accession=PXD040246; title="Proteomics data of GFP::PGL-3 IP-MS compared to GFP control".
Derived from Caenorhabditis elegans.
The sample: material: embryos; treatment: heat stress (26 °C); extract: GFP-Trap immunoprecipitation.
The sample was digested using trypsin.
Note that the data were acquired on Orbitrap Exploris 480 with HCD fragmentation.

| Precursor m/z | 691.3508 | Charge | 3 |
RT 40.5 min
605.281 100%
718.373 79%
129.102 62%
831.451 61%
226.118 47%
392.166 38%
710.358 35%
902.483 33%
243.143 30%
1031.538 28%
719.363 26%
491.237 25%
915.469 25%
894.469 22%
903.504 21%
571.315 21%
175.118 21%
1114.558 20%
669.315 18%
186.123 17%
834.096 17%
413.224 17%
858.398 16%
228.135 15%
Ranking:
  NKPAGQNLAM[Oxidation]EALLNVGC[Carbamidomethyl]R, probability 99%
Mods: oxidation on M10 and carbamidomethylation on C18
Precursor mass error: +0.1 ppm
Intensity explained: 75%
Bonds covered: 11 of 18
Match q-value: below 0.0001
From protein: DUF19 domain-containing protein (CELE_T19B10.2, Q22562)
Protein positions: 306-324
Species: Caenorhabditis elegans
Precursor neutral mass: 2071.031 Da
Ions assigned: y1 (175.12); b2-NH3 (226.12); int NL (228.14); b2 (243.14); y3 (392.17); y4 (491.24); y5 (605.28); b7 (710.36); y6 (718.37); y7 (831.45); y16-NH3++ (858.40); b9 (894.47); y8 (902.48); y17++ (915.47); y9 (1031.54); y10-CH4SO (1114.56)